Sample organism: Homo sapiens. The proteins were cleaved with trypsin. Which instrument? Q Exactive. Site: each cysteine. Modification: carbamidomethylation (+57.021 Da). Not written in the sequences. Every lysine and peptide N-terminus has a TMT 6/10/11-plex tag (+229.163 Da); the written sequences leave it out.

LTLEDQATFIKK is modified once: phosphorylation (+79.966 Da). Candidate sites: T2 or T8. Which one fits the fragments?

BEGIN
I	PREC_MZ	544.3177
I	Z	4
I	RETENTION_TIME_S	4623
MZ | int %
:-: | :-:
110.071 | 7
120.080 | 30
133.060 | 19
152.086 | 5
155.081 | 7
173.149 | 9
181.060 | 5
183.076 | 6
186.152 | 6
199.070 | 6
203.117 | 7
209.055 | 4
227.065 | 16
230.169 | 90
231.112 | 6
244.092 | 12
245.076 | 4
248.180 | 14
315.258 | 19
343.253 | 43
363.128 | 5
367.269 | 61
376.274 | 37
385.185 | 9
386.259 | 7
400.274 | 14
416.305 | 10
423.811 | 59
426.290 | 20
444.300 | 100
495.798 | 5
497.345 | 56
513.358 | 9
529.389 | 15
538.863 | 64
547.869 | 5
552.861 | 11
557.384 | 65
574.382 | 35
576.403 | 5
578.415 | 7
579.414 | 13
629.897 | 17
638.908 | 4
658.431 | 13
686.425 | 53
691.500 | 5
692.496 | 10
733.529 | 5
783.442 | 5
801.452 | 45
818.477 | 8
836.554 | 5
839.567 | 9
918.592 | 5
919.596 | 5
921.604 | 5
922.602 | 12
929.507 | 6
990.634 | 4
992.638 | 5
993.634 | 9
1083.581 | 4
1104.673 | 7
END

The assignment to T8 agrees with b2 at 444.300, b3 at 557.384 and b4 at 686.425, while the assignment to T2 does not. The peptide is LTLEDQAT(ph)FIKK, with the modification on T8.

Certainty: firm
Fragment ions: 120.080 -> imm. F, 227.065 -> internal-ED-18, 230.169 -> whole tag, 244.092 -> internal-DQ, 245.076 -> internal-ED, 315.258 -> a1, 343.253 -> b1, 367.269 -> y2^2, 376.274 -> y1, 416.305 -> a2, 423.811 -> y3^2, 426.290 -> b2-18, 444.300 -> b2, 497.345 -> y4^2, 529.389 -> a3, 538.863 -> y5-98^2, 557.384 -> b3, 574.382 -> y6-98^2, 658.431 -> a4, 686.425 -> b4, 733.529 -> y2, 783.442 -> b5-18, 801.452 -> b5, 929.507 -> b6, 1083.581 -> b8-98